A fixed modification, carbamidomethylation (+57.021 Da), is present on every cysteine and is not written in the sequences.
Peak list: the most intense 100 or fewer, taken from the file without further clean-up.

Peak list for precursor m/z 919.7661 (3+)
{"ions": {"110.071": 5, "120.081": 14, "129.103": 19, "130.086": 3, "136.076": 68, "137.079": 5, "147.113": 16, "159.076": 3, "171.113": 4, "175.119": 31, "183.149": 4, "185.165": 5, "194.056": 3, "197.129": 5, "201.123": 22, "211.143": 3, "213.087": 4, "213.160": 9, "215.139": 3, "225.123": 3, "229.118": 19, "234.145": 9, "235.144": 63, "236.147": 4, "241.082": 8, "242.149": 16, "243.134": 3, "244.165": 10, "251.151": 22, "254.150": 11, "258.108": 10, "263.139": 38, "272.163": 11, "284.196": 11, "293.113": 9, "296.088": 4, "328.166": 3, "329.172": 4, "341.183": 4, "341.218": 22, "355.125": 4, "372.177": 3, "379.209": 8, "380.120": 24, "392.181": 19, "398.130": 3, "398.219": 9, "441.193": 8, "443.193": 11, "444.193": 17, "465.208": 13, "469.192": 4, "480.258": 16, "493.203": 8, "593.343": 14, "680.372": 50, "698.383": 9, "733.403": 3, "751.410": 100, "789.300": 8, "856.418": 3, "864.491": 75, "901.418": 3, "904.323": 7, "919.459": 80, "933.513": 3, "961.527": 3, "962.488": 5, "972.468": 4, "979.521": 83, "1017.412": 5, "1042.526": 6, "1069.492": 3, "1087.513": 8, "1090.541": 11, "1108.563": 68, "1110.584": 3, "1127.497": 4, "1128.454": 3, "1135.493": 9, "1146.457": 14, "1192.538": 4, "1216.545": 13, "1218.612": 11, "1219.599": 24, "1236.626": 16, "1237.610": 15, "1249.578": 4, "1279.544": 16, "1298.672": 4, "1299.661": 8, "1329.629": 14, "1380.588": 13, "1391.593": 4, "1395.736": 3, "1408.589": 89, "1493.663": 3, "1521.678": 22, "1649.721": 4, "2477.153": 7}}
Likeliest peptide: VYELDERDDGSEIQEN[Deamidated]LASITGFR, confident
Modified residues: deamidation on N16; Chemical formula: C117H181N31O46; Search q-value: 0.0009; Protein match: Glutaredoxin-2, mitochondrial (LOC118272111, A0A2H1WWC3); Neutral mass: 2756.276 Da
Fragment assignments: 120.081 [F immonium], 136.076 [Y immonium], 137.079 [Y immonium M+1], 159.076 [int. AS], 175.119 [y1], 197.129 [int. IT-H2O], 201.123 [int. SI], 215.139 [int. IT], 225.123 [int. EL-H2O], 229.118 [int. LD], 235.144 [a2], 236.147 [a2 M+1], 242.149 [int. IQ], 243.134 [int. EL], 254.150 [int. LAS-H2O], 258.108 [int. QE], 263.139 [b2], 272.163 [int. LAS], 293.113 [int. YE], 379.209 [y3], 392.181 [b3], 480.258 [y4], 593.343 [y5], 680.372 [y6], 733.403 [y7-H2O], 751.410 [y7], 864.491 [y8], 962.488 [y9-NH3], 979.521 [y9], 1069.492 [y19++], 1090.541 [y10-H2O], 1108.563 [y10], 1135.493 [b9], 1218.612 [y11-H2O], 1219.599 [y11-NH3], 1236.626 [y11], 1279.544 [b11], 1329.629 [y23++], 1380.588 [a12], 1408.589 [b12], 1521.678 [b13], 1649.721 [b14], 2477.153 [y22-H2O]

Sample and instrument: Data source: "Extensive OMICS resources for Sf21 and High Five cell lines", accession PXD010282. Species in the dataset: Spodoptera frugiperda and Trichoplusia ni. Proteins were cut into peptides with trypsin. The software merged each recognised isotope cluster into one peak at charge 1.